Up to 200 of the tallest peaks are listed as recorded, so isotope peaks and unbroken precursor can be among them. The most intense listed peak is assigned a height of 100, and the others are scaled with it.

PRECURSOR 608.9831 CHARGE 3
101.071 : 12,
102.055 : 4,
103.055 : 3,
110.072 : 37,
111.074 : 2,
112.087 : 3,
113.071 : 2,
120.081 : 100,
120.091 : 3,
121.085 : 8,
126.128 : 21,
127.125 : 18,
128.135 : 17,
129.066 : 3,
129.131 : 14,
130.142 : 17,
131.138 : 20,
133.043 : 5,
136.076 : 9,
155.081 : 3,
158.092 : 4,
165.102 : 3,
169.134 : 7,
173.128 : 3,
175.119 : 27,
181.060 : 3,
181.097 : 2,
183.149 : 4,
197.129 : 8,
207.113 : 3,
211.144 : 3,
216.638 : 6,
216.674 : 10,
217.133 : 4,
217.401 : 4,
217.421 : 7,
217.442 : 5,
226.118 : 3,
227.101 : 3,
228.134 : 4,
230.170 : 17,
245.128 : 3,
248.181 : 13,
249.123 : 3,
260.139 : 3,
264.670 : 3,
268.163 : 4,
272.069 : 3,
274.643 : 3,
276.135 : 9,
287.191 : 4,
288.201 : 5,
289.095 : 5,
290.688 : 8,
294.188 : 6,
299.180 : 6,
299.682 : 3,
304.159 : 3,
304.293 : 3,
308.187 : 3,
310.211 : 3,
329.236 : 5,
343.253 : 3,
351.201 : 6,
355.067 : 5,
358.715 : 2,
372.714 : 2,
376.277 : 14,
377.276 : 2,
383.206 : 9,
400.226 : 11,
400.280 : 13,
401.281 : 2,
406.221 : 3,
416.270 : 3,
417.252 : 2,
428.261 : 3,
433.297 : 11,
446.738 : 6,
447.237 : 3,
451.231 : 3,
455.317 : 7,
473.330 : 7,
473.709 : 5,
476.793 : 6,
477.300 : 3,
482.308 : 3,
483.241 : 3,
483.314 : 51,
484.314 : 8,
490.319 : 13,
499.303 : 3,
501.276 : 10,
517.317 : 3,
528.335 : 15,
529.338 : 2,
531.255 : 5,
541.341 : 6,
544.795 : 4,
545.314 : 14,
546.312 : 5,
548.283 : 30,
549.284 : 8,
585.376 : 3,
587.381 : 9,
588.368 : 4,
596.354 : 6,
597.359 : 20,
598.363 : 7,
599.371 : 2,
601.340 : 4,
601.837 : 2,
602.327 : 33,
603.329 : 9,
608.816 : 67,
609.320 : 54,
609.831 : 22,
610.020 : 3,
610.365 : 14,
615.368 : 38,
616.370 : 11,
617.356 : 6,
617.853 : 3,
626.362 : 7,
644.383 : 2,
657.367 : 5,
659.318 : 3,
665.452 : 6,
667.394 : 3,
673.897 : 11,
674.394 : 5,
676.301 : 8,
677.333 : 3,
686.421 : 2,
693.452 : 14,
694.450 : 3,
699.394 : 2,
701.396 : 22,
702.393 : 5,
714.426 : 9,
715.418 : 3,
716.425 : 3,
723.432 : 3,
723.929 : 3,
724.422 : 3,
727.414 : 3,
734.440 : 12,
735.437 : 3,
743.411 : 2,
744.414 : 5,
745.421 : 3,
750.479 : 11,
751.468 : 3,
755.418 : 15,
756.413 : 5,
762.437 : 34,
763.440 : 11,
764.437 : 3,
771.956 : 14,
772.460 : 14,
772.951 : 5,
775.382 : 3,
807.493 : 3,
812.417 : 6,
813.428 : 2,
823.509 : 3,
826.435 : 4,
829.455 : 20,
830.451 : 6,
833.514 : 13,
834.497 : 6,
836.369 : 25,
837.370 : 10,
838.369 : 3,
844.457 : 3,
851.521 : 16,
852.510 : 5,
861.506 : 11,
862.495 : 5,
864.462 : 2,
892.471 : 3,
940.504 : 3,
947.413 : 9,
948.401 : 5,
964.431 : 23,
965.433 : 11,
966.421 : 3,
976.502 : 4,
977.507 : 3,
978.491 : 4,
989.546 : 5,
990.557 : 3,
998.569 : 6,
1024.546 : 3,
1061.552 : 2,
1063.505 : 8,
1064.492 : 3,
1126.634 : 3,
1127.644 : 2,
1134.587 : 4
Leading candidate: [TMT6plex]-GLQSFVQC[Carbamidomethyl]QPFER, 0.99
Chemical formula: C78[13C]4H126N21[15N]O23S; Calculated mass: 1823.9191 Da; Share of listed intensity explained: 38%; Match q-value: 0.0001
Peaks accounted for: 175.119 (y1 +R), 304.159 (y2 +E), 451.231 (y3 +F), 226.118 (y3^2), 548.283 (y4 +P), 274.643 (y4^2), 836.369 (y6 +C[Carbamidomethyl]Q), 964.431 (y7 +Q), 1063.505 (y8 +V), 287.191 (b1 +[TMT6plex]-G), 400.280 (b2 +L), 528.335 (b3 +Q), 615.368 (b4 +S), 762.437 (b5 +F), 861.506 (b6 +V), 158.092 (y1-17), 531.255 (y4-17), 659.318 (y5-17), 947.413 (y7-17), 473.709 (y7-18^2), 597.359 (b4-18), 734.440 (a5), 833.514 (a6), 101.071 (imm Q), 102.055 (imm E), 112.087 (imm R-17), 120.081 (imm F), 133.043 (imm C(cam)), 230.170 (intact tag), 126.128 (reporter), 127.125 (reporter), 128.135 (reporter), 129.131 (reporter), 130.142 (reporter), 131.138 (reporter), 121.085 (imm F iso1), 401.281 (b2 iso1), 529.338 (b3 iso1), 549.284 (y4 iso1), 598.363 (b4-18 iso1), 599.371 (b4-18 iso2), 616.370 (b4 iso1), 735.437 (a5 iso1), 763.440 (b5 iso1), 837.370 (y6 iso1), 838.369 (y6 iso2), 965.433 (y7 iso1)
Probable co-eluting peptide: [TMT6plex]-GPVPLGTFQVTTPQR (3+), giving 483.314 (b3), 501.276 (y4), 602.327 (y5), 693.452 (b5), 701.396 (y6), 829.455 (y7), 851.521 (b7), 1134.587 (y10)

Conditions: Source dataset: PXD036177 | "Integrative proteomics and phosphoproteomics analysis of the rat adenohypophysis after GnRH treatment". The specimen is from Rattus norvegicus. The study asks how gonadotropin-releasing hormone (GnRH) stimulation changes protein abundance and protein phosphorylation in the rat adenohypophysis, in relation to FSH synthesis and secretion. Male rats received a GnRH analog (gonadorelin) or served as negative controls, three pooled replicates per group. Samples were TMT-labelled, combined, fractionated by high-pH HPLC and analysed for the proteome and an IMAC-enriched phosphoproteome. The sample: material: adenohypophysis; multiplexed conditions: negative control and GnRH (gonadorelin) treated. Peptides were produced with trypsin as the protease. Instrument: Q Exactive HF, HCD.